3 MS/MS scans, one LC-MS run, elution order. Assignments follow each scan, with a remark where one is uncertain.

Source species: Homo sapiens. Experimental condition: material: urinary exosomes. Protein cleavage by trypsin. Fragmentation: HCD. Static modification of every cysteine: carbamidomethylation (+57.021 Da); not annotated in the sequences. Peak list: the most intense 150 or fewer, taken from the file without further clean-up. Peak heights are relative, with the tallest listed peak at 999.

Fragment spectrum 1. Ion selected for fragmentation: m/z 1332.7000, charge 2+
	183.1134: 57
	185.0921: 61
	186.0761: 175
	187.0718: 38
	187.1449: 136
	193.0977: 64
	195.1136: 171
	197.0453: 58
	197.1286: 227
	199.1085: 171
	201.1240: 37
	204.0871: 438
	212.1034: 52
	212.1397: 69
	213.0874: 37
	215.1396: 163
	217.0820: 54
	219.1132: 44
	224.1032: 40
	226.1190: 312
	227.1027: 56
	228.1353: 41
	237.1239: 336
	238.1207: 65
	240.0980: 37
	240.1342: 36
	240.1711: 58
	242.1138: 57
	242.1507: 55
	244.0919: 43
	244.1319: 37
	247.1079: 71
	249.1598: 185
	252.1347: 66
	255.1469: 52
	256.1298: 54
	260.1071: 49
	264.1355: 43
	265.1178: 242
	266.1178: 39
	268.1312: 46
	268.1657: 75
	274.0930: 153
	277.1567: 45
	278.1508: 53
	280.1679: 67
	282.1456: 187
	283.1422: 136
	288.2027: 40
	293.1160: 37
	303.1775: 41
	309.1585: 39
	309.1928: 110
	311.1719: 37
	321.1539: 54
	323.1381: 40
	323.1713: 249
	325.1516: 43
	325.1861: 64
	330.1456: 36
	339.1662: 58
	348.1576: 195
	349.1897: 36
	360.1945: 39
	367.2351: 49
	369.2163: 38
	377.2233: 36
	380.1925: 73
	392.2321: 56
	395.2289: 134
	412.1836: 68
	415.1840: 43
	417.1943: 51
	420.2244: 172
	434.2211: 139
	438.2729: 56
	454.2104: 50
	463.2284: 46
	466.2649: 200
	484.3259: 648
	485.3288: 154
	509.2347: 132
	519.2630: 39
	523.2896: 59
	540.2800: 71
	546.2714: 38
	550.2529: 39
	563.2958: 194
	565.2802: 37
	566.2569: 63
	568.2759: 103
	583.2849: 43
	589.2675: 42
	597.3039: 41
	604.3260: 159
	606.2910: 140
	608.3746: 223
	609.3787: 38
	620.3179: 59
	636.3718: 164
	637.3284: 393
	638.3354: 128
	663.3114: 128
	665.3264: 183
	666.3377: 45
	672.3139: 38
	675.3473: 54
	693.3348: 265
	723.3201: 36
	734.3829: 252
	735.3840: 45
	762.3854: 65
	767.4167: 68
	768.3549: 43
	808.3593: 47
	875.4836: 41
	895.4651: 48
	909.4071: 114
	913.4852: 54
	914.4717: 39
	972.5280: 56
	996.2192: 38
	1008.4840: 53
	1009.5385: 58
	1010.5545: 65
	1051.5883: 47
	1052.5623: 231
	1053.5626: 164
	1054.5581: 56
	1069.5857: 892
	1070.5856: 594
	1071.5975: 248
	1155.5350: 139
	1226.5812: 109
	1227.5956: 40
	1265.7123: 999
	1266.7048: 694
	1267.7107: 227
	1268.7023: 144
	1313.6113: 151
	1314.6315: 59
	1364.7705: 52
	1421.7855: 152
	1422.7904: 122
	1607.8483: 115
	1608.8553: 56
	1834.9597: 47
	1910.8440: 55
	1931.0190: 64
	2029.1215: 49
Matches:
- TYTLTGPPPQGEGVPVPPSLAGIMQR at M+1 (85%)
- something else (15%)
Monoisotopic mass: 2662.3789 Da | Share of listed intensity explained: 52% | Bonds covered: 14 of 25 | From protein: Kinesin-like protein KIF12 (KIF12, Q96FN5)
Ion assignments: 237.1239 (a2) | 238.1207 (internal-TGP-H2O) | 242.1507 (internal-LAG) | 244.0919 (internal-GEG) | 247.1079 (b2-H2O) | 252.1347 (internal-GPP) | 256.1298 (internal-TGP) | 264.1355 (internal-PPS-H2O) | 265.1178 (b2) | 282.1456 (internal-PPS) | 283.1422 (internal-PQG) | 303.1775 (y2) | 323.1713 (internal-PPQ) | 348.1576 (b3-H2O) | 349.1897 (internal-GPPP) | 369.2163 (internal-LTGP) | 380.1925 (internal-PPQG) | 395.2289 (internal-PPSL) | 412.1836 (internal-PQGE) | 417.1943 (y3-NH3) | 420.2244 (internal-PPPQ) | 434.2211 (y3) | 466.2649 (internal-PPSLA) | 509.2347 (internal-PPQGE) | 523.2896 (internal-PPSLAG) | 566.2569 (internal-PPQGEG) | 568.2759 (internal-PQGEGV) | 604.3260 (y5) | 606.2910 (internal-PPPQGE) | 637.3284 (b6) | 638.3354 (b6 M+1) | 675.3473 (y6) | 734.3829 (b7) | 735.3840 (b7 M+1) | 767.4167 (y15-NH3²⁺) | 875.4836 (y8) | 972.5280 (y9) | 1051.5883 (y10-H2O) | 1052.5623 (y10-NH3) | 1053.5626 (y10-NH3 M+1) | 1054.5581 (y10-NH3 M+2) | 1069.5857 (y10) | 1070.5856 (y10 M+1) | 1071.5975 (y10 M+2) | 1265.7123 (y12) | 1266.7048 (y12 M+1) | 1267.7107 (y12 M+2) | 1364.7705 (y13) | 1421.7855 (y14) | 1422.7904 (y14 M+1) | 1607.8483 (y16) | 1608.8553 (y16 M+1)

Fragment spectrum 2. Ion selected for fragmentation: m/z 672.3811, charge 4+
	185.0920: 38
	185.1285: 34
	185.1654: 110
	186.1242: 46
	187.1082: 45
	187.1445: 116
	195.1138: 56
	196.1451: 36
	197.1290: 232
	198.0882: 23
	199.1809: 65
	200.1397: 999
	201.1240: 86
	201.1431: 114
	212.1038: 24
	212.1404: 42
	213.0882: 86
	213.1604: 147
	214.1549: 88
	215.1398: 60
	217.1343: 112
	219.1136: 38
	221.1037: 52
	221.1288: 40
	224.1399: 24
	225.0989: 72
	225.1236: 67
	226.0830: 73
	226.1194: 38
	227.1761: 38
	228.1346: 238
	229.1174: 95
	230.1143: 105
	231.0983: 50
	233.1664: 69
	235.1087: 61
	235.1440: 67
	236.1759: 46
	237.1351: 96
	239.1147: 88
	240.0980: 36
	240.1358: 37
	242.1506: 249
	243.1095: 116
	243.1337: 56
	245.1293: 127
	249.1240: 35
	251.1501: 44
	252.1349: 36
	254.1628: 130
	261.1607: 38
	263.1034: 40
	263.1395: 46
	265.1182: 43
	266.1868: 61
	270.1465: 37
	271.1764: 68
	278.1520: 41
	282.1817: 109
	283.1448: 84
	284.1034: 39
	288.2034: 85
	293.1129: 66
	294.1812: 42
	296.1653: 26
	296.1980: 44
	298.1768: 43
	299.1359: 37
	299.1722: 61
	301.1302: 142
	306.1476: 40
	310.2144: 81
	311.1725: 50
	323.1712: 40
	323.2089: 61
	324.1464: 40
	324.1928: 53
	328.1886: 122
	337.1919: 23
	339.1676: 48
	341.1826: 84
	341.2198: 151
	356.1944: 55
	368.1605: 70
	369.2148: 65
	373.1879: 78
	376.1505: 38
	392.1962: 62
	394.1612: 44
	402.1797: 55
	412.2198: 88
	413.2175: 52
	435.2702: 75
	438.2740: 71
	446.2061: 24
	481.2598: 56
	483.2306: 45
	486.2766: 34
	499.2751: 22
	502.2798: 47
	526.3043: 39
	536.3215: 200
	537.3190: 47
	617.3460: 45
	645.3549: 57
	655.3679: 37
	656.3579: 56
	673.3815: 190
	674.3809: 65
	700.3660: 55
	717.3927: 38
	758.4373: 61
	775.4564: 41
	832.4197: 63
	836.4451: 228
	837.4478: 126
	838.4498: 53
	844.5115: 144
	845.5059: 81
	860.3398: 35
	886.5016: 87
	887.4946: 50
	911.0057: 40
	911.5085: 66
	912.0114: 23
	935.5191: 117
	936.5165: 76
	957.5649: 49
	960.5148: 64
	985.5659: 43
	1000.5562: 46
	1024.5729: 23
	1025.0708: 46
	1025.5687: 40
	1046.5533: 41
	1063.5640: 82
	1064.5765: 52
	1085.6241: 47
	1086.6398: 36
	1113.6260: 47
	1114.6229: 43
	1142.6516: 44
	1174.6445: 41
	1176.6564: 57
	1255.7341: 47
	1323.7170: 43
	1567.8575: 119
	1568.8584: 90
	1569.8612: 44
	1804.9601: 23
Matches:
- NLLGLQNIPRPFFLQVYHTFLR (99%)
Monoisotopic mass: 2685.4907 Da | Precursor mass error: +1.7 ppm | Share of listed intensity explained: 37% | Bonds covered: 15 of 21 | From protein: Sodium-independent sulfate anion transporter (SLC26A11, Q86WA9)
Ion assignments: 200.1397 (a2) | 201.1431 (a2 M+1) | 228.1346 (b2) | 271.1764 (y2-NH3) | 288.2034 (y2) | 299.1722 (internal-GLQ) | 323.2089 (b3-H2O) | 324.1928 (b3-NH3) | 328.1886 (y5-H2O²⁺) | 337.1919 (y5²⁺) | 341.2198 (b3) | 356.1944 (internal-LQN) | 392.1962 (internal-PFF) | 402.1797 (internal-YHT) | 413.2175 (internal-GLQN) | 435.2702 (y3) | 536.3215 (y4) | 645.3549 (y15³⁺) | 655.3679 (y5-H2O) | 656.3579 (y5-NH3) | 758.4373 (internal-PRPFFL) | 836.4451 (y6) | 837.4478 (y6 M+1) | 838.4498 (y6 M+2) | 911.0057 (y14²⁺) | 911.5085 (y14²⁺ M+1) | 912.0114 (y14²⁺ M+2) | 935.5191 (y7) | 936.5165 (y7 M+1) | 1024.5729 (y16²⁺) | 1025.0708 (y16²⁺ M+1) | 1025.5687 (y16²⁺ M+2) | 1046.5533 (y8-NH3) | 1063.5640 (y8) | 1064.5765 (y8 M+1) | 1176.6564 (y9) | 1323.7170 (y10) | 1567.8575 (y12) | 1568.8584 (y12 M+1) | 1569.8612 (y12 M+2)

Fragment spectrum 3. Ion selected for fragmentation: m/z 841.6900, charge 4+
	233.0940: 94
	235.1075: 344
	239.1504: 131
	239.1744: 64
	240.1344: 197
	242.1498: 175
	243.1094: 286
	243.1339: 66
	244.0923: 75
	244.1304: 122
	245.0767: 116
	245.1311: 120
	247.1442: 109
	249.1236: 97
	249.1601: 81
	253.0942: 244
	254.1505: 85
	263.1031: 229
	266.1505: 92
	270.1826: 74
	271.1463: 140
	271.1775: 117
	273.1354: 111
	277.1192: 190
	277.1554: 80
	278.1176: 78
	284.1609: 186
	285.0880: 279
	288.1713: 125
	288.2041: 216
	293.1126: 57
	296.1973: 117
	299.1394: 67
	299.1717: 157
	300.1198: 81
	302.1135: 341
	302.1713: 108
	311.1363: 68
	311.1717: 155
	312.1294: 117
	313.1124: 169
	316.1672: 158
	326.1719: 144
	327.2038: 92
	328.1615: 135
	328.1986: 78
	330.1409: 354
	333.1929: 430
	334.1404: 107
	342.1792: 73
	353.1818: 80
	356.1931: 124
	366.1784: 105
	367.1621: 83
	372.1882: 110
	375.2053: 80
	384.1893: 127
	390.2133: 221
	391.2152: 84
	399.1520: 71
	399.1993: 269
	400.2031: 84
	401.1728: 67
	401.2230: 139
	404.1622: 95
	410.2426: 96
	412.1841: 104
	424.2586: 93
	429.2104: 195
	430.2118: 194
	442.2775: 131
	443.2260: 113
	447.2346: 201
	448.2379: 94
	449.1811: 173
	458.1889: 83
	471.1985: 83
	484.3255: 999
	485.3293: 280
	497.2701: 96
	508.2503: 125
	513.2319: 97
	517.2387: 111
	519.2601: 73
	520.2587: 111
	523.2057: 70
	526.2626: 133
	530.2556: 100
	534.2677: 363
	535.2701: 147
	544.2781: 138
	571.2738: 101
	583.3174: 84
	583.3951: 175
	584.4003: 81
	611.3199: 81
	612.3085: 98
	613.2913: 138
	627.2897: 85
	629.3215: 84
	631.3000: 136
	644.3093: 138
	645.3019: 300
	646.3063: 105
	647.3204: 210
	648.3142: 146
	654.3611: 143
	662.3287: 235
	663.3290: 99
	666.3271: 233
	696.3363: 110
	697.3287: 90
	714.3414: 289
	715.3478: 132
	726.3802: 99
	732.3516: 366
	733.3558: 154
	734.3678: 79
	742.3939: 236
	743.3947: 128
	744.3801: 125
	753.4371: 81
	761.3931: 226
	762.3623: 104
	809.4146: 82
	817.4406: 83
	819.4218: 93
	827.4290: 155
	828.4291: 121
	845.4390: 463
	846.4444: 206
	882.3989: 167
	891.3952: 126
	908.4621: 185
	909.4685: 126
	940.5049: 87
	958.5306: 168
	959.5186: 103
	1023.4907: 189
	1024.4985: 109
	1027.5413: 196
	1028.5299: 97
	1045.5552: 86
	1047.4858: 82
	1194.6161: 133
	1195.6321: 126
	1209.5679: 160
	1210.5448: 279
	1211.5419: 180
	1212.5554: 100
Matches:
- KQDATSTIISITNNVIGQGLVWDFVQSNWK at M+1 (60%)
- KQDATSTIISITNNVIGQ(+0.98)GLVWDFVQSNWK (10%)
- KQDATSTIISITN(+0.98)NVIGQGLVWDFVQSNWK (10%)
- KQDATSTIISITNN(+0.98)VIGQGLVWDFVQSNWK (10%)
From protein: Aminopeptidase N (ANPEP, P15144)
Ion assignments for the leading candidate: 239.1504 (b2-H2O) | 240.1344 (b2-NH3) | 243.1094 (internal-GQG) | 270.1826 (internal-VIG) | 284.1609 (internal-STI-H2O) | 299.1717 (internal-IGQ) | 302.1713 (internal-STI) | 312.1294 (internal-TNN-H2O) | 316.1672 (y2-NH3) | 327.2038 (internal-NVI) | 328.1615 (internal-NNV) | 330.1409 (internal-TNN) | 333.1929 (y2) | 356.1931 (internal-IGQG) | 372.1882 (b3) | 375.2053 (internal-FVQ) | 429.2104 (internal-TNNV) | 443.2260 (b4) | 447.2346 (y3) | 448.2379 (y3 M+1) | 449.1811 (internal-WDF) | 517.2387 (y4-NH3) | 526.2626 (b5-H2O) | 534.2677 (y4) | 535.2701 (y4 M+1) | 544.2781 (b5) | 613.2913 (b6-H2O) | 631.3000 (b6) | 644.3093 (y5-H2O) | 645.3019 (y5-NH3) | 646.3063 (y5-NH3 M+1) | 662.3287 (y5) | 663.3290 (y5 M+1) | 714.3414 (b7-H2O) | 715.3478 (b7-H2O M+1) | 732.3516 (b7) | 733.3558 (b7 M+1) | 744.3801 (b14²⁺) | 761.3931 (y6) | 809.4146 (y29⁴⁺) | 817.4406 (a8) | 827.4290 (b8-H2O) | 828.4291 (b8-H2O M+1) | 845.4390 (b8) | 846.4444 (b8 M+1) | 908.4621 (y7) | 909.4685 (y7 M+1) | 940.5049 (b9-H2O) | 958.5306 (b9) | 1023.4907 (y8) | 1024.4985 (y8 M+1) | 1027.5413 (b10-H2O) | 1028.5299 (b10-NH3) | 1045.5552 (b10) | 1194.6161 (y21-NH3²⁺) | 1209.5679 (y9)